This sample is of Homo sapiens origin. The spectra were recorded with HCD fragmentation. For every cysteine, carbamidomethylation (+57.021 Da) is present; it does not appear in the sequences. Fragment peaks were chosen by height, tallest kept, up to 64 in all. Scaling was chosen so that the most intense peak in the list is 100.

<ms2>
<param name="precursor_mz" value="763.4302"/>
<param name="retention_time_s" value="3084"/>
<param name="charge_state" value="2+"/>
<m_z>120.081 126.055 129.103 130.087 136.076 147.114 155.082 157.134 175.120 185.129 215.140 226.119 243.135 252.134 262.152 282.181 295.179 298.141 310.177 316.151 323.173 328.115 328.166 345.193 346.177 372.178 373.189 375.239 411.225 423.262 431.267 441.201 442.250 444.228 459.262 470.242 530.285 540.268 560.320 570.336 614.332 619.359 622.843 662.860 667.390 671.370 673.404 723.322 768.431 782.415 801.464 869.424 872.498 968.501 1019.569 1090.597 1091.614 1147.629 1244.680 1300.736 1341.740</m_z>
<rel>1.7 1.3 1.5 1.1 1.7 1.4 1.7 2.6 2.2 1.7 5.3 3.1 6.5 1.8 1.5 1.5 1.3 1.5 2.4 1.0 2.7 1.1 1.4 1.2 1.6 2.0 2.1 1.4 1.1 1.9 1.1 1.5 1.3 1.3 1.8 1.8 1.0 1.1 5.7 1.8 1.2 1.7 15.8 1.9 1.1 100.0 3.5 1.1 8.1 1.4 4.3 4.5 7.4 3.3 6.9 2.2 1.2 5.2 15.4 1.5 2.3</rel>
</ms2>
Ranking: {"ALPPGAFAQLGQLSR": "99%"}
Mods: none
Formula: C69H112N20O19
Calculated mass: 1524.8413 Da
Error: +3.0 ppm
Matched intensity: 74%
From protein: Leucine-rich repeat and fibronectin type-III domain-containing protein 4 (LRFN4, Q6PJG9)
Species: Homo sapiens
Measured neutral mass: 1524.846 Da
Order not fixed by the main ion series: A1-L2, G11-Q12
Marked peaks:
y1 175.120
y2 262.152
y3 375.239
y5 560.320
y6 673.404
y7 801.464
y8 872.498
y9 1019.569
y10 1090.597
y11 1147.629
y12 1244.680
y12^2 622.843
y13 1341.740
y13^2 671.370
b2 185.129
b3 282.181
y12-NH3^2 614.332
y13-NH3^2 662.860
a2 157.134
internal-PG 155.082
internal-PGA 226.119
internal-PPG 252.134
internal-PPGA 323.173
internal-PGAF 373.189
internal-PGAFA 444.228
internal-PPGAF 470.242
immonium F 120.081